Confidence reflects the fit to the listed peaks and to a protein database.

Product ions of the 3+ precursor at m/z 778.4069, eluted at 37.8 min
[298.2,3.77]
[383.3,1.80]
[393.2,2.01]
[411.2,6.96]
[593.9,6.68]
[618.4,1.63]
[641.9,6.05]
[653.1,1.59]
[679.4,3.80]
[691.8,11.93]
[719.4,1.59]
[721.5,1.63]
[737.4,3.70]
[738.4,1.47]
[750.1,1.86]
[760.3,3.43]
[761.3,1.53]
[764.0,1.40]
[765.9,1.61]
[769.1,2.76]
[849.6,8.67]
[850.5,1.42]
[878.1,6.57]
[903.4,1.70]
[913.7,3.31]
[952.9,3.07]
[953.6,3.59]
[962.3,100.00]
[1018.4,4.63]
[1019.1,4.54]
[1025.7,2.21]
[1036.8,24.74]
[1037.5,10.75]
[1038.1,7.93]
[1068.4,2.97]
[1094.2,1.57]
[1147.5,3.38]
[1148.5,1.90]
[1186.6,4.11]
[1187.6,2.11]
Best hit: TPVLPAGPPTTDPWALNSPHHK
Conf.: very high
Other contenders: none
PTMs: none; Molecular formula: C107H161N29O30; Theoretical neutral mass: 2332.1964 Da; Precursor mass error: +1.1 ppm; Explained intensity: 63%; Cleavages seen: 7 of 21; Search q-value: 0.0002; Order taken from the database: T1-P2, P5-A6, P8-D12, P13-H20, H21-K22
Marked peaks: 298.2 is b(3), 393.2 is b(4)-18, 411.2 is b(4), 593.9 is y(10)^2, 641.9 is y(18)^3, 679.4 is y(19)^3, 849.6 is y(15)^2, 878.1 is y(16)^2, 952.9 is y(18)-18^2, 962.3 is y(18)^2, 1018.4 is y(19)^2, 1025.7 is b(20)^2, 1068.4 is y(20)^2, 1147.5 is b(12), 1148.5 is b(12)+i, 1186.6 is y(10), 1187.6 is y(10)+i

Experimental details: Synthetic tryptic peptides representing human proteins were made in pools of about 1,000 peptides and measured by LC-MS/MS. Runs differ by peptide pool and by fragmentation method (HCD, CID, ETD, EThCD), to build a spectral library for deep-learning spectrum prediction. Sample details: run type: standard; material: synthetic tryptic peptide pool. Fragmentation was carried out by CID, with Orbitrap Fusion ETD as the instrument. Fragment m/z values are accurate only to about 0.5. Source: synthetic peptides.